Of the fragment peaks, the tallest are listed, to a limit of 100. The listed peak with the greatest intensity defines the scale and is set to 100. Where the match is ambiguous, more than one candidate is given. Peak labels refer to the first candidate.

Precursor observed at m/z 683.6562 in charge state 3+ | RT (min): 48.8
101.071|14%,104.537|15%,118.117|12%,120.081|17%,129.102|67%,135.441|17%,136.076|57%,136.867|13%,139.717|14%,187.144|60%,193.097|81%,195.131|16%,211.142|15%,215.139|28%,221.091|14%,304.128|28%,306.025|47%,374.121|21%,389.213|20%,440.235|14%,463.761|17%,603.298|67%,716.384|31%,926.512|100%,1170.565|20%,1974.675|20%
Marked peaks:
- 101.071: imm Q
- 136.076: imm Y
- 187.144: TL-CO internal
- 193.097: a2
- 211.142: PL internal
- 215.139: TL internal
- 221.091: b2
- 304.128: b3-H2O
- 440.235: y3
- 463.761: y7++
- 603.298: y4
- 716.384: y5
- 926.512: y7
Putative peptide: GYTLADEEEDPLIYQHR, probability 90%
Molecular formula: C90H133N23O32; Theoretical neutral mass: 2047.9487 Da; Matched intensity: 64%; Bond coverage: 5 of 16; Measured neutral mass: 2047.947 Da; Order taken from the database: G1-Y2, T3-D10, P11-L12, Q15-R17

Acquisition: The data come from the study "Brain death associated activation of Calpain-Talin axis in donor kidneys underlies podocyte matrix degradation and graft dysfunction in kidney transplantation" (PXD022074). The sample material stems from Homo sapiens. The sample: run type: fraction series; material: kidney cortex biopsy, pooled; fraction: gel slice 05. Proteolytic enzyme: trypsin. Mass spectrometer: Q Exactive HF.